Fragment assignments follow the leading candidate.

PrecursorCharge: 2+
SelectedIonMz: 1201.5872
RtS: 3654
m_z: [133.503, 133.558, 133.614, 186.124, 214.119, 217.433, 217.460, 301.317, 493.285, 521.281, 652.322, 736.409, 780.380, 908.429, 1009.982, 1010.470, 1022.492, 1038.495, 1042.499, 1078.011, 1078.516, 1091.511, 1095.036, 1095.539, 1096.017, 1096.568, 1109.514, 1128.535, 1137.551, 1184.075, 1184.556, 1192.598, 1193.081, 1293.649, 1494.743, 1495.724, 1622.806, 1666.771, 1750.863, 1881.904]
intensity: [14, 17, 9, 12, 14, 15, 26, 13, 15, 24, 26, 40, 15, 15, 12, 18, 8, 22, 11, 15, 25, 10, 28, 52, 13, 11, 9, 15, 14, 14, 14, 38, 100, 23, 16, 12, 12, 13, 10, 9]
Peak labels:
mz,ion
736.409,y6+
1095.539,y9+
1293.649,y11+
1494.743,y14+
1622.806,y15+
1750.863,y16+
1881.904,y17+
1009.982,y18++
1038.495,y19++
1095.036,y20++
214.119,b2+
521.281,b5+
652.322,b6+
780.380,b7+
908.429,b8+
1022.492,b10+
1109.514,b11+
1666.771,b16+
1042.499,b19++
1078.011,b20++
1128.535,b21++
1078.516,y9-NH3+
1091.511,b11-H2O+
186.124,a2+
1192.598,precursor-H2O++
1193.081,precursor-NH3++
Best match: NVLGHMQQGGSPTPFDRNFATK, very strong, 99%
PTMs: none
Formula: C104H160N32O32S
Calculated mass: 2401.1597 Da
Mass error: +0.1 ppm
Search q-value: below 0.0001
From protein: ATP-dependent 6-phosphofructokinase, muscle type (Pfkm, P47857)
Taxon: Mus musculus

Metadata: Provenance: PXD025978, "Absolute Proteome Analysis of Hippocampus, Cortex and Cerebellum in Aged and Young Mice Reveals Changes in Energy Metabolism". Biological source: Mus musculus. Conditions of this sample: strain: C57BL/10J; extract: SDS lysate, MED FASP LysC and trypsin digest. Proteolysis: trypsin. Setup: Q Exactive HF, HCD.